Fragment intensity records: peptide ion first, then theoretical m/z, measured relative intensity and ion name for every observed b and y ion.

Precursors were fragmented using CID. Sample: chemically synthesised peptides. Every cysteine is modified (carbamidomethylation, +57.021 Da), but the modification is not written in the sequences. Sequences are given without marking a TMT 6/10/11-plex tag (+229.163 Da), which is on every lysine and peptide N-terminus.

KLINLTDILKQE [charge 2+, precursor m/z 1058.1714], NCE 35
1. m/z:487.79 y:10 annotation:y6++
2. m/z:587.43 y:370 annotation:b1+
3. m/z:628.90 y:70 annotation:b7++
4. m/z:633.38 y:190 annotation:y3+
5. m/z:651.88 y:20 annotation:y9++
6. m/z:685.44 y:130 annotation:b8++
7. m/z:700.51 y:300 annotation:b2+
8. m/z:746.46 y:190 annotation:y4+
9. m/z:764.96 y:10 annotation:y11++
10. m/z:813.60 y:370 annotation:b3+
11. m/z:859.55 y:750 annotation:y5+
12. m/z:920.62 y:610 annotation:b10++
13. m/z:927.64 y:260 annotation:b4+
14. m/z:974.57 y:120 annotation:y6+
15. m/z:984.64 y:1000 annotation:b11++
16. m/z:1040.72 y:380 annotation:b5+
17. m/z:1075.62 y:130 annotation:y7+
18. m/z:1141.77 y:60 annotation:b6+
19. m/z:1188.70 y:60 annotation:y8+
20. m/z:1256.80 y:820 annotation:b7+
21. m/z:1302.75 y:260 annotation:y9+
22. m/z:1369.88 y:150 annotation:b8+
23. m/z:1415.83 y:110 annotation:y10+
24. m/z:1482.97 y:190 annotation:b9+
25. m/z:1528.91 y:160 annotation:y11+

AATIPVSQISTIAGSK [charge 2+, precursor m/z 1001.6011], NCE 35
1. m/z:301.21 y:50 annotation:b1+
2. m/z:372.24 y:130 annotation:b2+
3. m/z:376.28 y:40 annotation:y1+
4. m/z:463.31 y:30 annotation:y2+
5. m/z:473.29 y:320 annotation:b3+
6. m/z:520.33 y:120 annotation:y3+
7. m/z:586.38 y:430 annotation:b4+
8. m/z:591.37 y:170 annotation:y4+
9. m/z:683.43 y:20 annotation:b5+
10. m/z:704.45 y:60 annotation:y5+
11. m/z:782.50 y:70 annotation:b6+
12. m/z:805.50 y:60 annotation:y6+
13. m/z:869.53 y:40 annotation:b7+
14. m/z:892.53 y:180 annotation:y7+
15. m/z:1005.61 y:20 annotation:y8+
16. m/z:1110.67 y:80 annotation:b9+
17. m/z:1133.67 y:40 annotation:y9+
18. m/z:1197.70 y:30 annotation:b10+
19. m/z:1220.70 y:130 annotation:y10+
20. m/z:1298.75 y:30 annotation:b11+
21. m/z:1319.77 y:20 annotation:y11+
22. m/z:1411.84 y:40 annotation:b12+
23. m/z:1416.83 y:1000 annotation:y12+
24. m/z:1482.87 y:50 annotation:b13+
25. m/z:1529.91 y:50 annotation:y13+
26. m/z:1539.89 y:10 annotation:b14+
27. m/z:1626.93 y:20 annotation:b15+
28. m/z:1630.96 y:40 annotation:y14+
29. m/z:1701.99 y:30 annotation:y15+

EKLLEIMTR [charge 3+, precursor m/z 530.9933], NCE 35
1. m/z:175.12 y:122 annotation:y1+
2. m/z:276.17 y:20 annotation:y2+
3. m/z:358.74 y:143 annotation:b2++
4. m/z:359.21 y:122 annotation:b1+
5. m/z:407.21 y:61 annotation:y3+
6. m/z:415.28 y:367 annotation:b3++
7. m/z:471.82 y:449 annotation:b4++
8. m/z:520.29 y:367 annotation:y4+
9. m/z:536.34 y:714 annotation:b5++
10. m/z:592.89 y:1000 annotation:b6++
11. m/z:616.88 y:184 annotation:y8++
12. m/z:649.33 y:184 annotation:y5+
13. m/z:658.41 y:571 annotation:b7++
14. m/z:708.93 y:347 annotation:b8++
15. m/z:716.47 y:653 annotation:b2+
16. m/z:762.42 y:61 annotation:y6+
17. m/z:875.50 y:61 annotation:y7+
18. m/z:1071.68 y:20 annotation:b5+

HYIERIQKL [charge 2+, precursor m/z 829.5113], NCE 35
1. m/z:367.23 y:140 annotation:b1+
2. m/z:443.81 y:30 annotation:y5++
3. m/z:489.36 y:100 annotation:y2+
4. m/z:530.29 y:140 annotation:b2+
5. m/z:564.87 y:10 annotation:y7++
6. m/z:585.34 y:20 annotation:b7++
7. m/z:617.42 y:90 annotation:y3+
8. m/z:643.38 y:100 annotation:b3+
9. m/z:646.40 y:50 annotation:y8++
10. m/z:730.50 y:140 annotation:y4+
11. m/z:763.96 y:750 annotation:b8++
12. m/z:772.42 y:1000 annotation:b4+
13. m/z:886.60 y:330 annotation:y5+
14. m/z:928.52 y:80 annotation:b5+
15. m/z:1015.65 y:100 annotation:y6+
16. m/z:1041.60 y:50 annotation:b6+
17. m/z:1128.73 y:180 annotation:y7+
18. m/z:1169.66 y:100 annotation:b7+
19. m/z:1291.79 y:210 annotation:y8+

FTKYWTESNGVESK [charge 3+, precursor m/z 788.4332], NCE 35
1. m/z:376.28 y:291 annotation:y1+
2. m/z:377.24 y:109 annotation:b1+
3. m/z:418.28 y:109 annotation:b3++
4. m/z:431.75 y:18 annotation:y6++
5. m/z:463.31 y:382 annotation:y2+
6. m/z:478.29 y:55 annotation:b2+
7. m/z:499.81 y:218 annotation:b4++
8. m/z:590.31 y:55 annotation:y9++
9. m/z:592.35 y:1000 annotation:y3+
10. m/z:643.37 y:400 annotation:b6++
11. m/z:683.35 y:18 annotation:y10++
12. m/z:691.42 y:164 annotation:y4+
13. m/z:707.89 y:473 annotation:b7++
14. m/z:748.44 y:582 annotation:y5+
15. m/z:751.41 y:527 annotation:b8++
16. m/z:808.43 y:582 annotation:b9++
17. m/z:835.54 y:73 annotation:b3+
18. m/z:836.94 y:1000 annotation:b10++
19. m/z:862.48 y:200 annotation:y6+
20. m/z:886.47 y:655 annotation:b11++
21. m/z:943.51 y:182 annotation:y12++
22. m/z:949.52 y:327 annotation:y7+
23. m/z:951.00 y:364 annotation:b12++
24. m/z:994.03 y:273 annotation:y13++
25. m/z:998.61 y:73 annotation:b4+
26. m/z:1078.56 y:146 annotation:y8+
27. m/z:1179.61 y:164 annotation:y9+
28. m/z:1184.69 y:55 annotation:b5+
29. m/z:1285.73 y:36 annotation:b6+
30. m/z:1365.68 y:55 annotation:y10+
31. m/z:1528.75 y:36 annotation:y11+

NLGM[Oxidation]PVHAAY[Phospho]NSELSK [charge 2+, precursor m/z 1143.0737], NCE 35
1. m/z:344.21 y:110 annotation:b1+
2. m/z:376.28 y:160 annotation:y1+
3. m/z:457.30 y:260 annotation:b2+
4. m/z:463.31 y:260 annotation:y2+
5. m/z:514.32 y:450 annotation:b3+
6. m/z:576.39 y:280 annotation:y3+
7. m/z:646.31 y:20 annotation:y9++
8. m/z:661.35 y:730 annotation:b4+
9. m/z:705.43 y:90 annotation:y4+
10. m/z:714.84 y:50 annotation:y10++
11. m/z:747.34 y:10 annotation:b11++
12. m/z:758.41 y:120 annotation:b5+
13. m/z:764.37 y:30 annotation:y11++
14. m/z:790.86 y:40 annotation:b12++
15. m/z:792.47 y:250 annotation:y5+
16. m/z:812.90 y:110 annotation:y12++
17. m/z:855.38 y:50 annotation:b13++
18. m/z:857.48 y:600 annotation:b6+
19. m/z:886.42 y:40 annotation:y13++
20. m/z:906.51 y:200 annotation:y6+
21. m/z:911.92 y:80 annotation:b14++
22. m/z:914.93 y:150 annotation:y14++
23. m/z:955.44 y:140 annotation:b15++
24. m/z:971.47 y:170 annotation:y15++
25. m/z:994.53 y:420 annotation:b7+
26. m/z:1065.57 y:850 annotation:b8+
27. m/z:1149.54 y:260 annotation:y7+
28. m/z:1220.58 y:440 annotation:y8+
29. m/z:1291.61 y:560 annotation:y9+
30. m/z:1379.64 y:150 annotation:b10+
31. m/z:1428.67 y:640 annotation:y10+
32. m/z:1493.68 y:70 annotation:b11+
33. m/z:1527.74 y:190 annotation:y11+
34. m/z:1580.71 y:30 annotation:b12+
35. m/z:1624.79 y:1000 annotation:y12+
36. m/z:1709.76 y:150 annotation:b13+
37. m/z:1771.83 y:50 annotation:y13+
38. m/z:1822.84 y:140 annotation:b14+
39. m/z:1828.85 y:140 annotation:y14+
40. m/z:1909.87 y:160 annotation:b15+
41. m/z:1941.93 y:60 annotation:y15+